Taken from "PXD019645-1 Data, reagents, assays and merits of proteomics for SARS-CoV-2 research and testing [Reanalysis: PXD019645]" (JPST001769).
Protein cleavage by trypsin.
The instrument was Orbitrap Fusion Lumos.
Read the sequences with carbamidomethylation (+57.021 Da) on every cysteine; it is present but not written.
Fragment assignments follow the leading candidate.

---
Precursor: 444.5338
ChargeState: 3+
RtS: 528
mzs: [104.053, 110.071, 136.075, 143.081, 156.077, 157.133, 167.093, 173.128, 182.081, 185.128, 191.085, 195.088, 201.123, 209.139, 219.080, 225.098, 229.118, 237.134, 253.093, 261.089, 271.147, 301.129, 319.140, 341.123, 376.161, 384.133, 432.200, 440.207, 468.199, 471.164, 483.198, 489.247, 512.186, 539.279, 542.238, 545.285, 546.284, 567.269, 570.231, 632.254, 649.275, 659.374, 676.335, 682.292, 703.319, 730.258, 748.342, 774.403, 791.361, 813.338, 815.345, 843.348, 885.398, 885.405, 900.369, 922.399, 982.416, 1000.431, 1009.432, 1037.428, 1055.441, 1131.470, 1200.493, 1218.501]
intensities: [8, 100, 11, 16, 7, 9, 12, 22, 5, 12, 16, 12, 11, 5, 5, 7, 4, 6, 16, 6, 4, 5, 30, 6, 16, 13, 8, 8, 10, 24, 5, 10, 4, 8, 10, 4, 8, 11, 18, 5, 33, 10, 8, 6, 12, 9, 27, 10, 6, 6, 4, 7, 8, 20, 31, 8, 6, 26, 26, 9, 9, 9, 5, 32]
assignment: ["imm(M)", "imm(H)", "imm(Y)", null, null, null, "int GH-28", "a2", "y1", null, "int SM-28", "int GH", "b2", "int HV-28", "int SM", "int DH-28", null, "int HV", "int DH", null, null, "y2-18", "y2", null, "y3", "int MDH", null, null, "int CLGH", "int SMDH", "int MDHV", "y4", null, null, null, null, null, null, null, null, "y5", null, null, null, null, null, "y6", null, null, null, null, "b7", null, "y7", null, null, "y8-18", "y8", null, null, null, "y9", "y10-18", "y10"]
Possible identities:
* LSMDHVCLGHY | secure
Modified residues: only the fixed ones
Calculated monoisotopic mass: 1330.5798 Da
Precursor mass error: -0.2 ppm
Cleavages seen: 10 of 10
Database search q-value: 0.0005
Neutral mass: 1330.580 Da